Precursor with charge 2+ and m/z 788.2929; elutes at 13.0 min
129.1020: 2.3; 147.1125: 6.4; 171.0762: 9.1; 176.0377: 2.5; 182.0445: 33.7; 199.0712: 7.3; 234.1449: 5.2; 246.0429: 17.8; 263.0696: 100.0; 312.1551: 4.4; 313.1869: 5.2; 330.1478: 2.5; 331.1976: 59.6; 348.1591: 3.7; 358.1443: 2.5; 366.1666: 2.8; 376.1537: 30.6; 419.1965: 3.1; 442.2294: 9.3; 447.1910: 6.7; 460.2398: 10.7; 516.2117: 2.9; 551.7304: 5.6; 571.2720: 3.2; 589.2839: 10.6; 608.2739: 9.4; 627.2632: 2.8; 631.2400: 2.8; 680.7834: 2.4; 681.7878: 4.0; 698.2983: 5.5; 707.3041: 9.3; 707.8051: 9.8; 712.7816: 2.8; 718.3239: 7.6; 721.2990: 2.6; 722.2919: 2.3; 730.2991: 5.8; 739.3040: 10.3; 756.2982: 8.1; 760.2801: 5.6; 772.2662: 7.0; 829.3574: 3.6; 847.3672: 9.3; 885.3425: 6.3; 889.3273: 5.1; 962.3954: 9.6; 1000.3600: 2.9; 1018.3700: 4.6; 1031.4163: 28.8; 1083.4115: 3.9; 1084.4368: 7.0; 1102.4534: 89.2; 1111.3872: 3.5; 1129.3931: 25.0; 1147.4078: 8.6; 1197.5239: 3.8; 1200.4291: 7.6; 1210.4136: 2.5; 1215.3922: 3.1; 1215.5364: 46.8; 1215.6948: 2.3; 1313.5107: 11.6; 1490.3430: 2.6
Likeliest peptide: DM(ox)LAS(ph)DEEEEPSK, probability 0.99
Chemical formula: C59H95N14O32PS | Error: +1.1 ppm | Order not fixed by the main ion series: D1-M2
Annotation: y1 (147.1125) | y2 (234.1449) | y3 (331.1976) | y4 (460.2398) | y5 (589.2839) | y6 (718.3239) | y7 (847.3672) | y8 (962.3954) | y9 (1129.3931) | y10 (1200.4291) | y11 (1313.5107) | b2 (263.0696) | b3 (376.1537) | b4 (447.1910) | y1-H2O (129.1020) | y3-H2O (313.1869) | y4-H2O (442.2294) | y5-H2O (571.2720) | y7-H2O (829.3574) | y9-H3PO4 (1031.4163) | y9-H2O (1111.3872) | y10-H3PO4 (1102.4534) | y10-H3PO4(2+) (551.7304) | y11-H3PO4 (1215.5364) | y11-H3PO4(2+) (608.2739) | y12-H3PO4(2+) (681.7878) | b2-CH4SO (199.0712) | b3-CH4SO (312.1551) | b3-H2O (358.1443) | b5-H3PO4 (516.2117) | b6-H3PO4 (631.2400) | b7-H3PO4 (760.2801) | b8-H3PO4 (889.3273) | b9-H3PO4 (1018.3700) | b10-H3PO4 (1147.4078) | a3 (348.1591) | a4 (419.1965) | precursor-H3PO4(2+) (739.3040) | precursor-CH4SO(2+) (756.2982)

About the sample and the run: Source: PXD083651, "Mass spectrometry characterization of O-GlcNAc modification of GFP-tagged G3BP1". Species in the dataset: Homo sapiens and Rattus norvegicus. Sample details: strain: H9c2; material: cardiomyoblast cells, GFP-Trap eluate gel band; genotype: overexpression of human EGFP-G3BP1 (adenovirus); dose: MOI 50; time: 24 h after transduction; medium: DMEM with 10% fetal bovine serum; extract: GFP-Trap pull-down, in-gel trypsin digest; fraction: gel bands a-b (~79 kDa doublet). Protease: trypsin. Mass spectrometer: Orbitrap Fusion Lumos. Fragmentation method: HCD.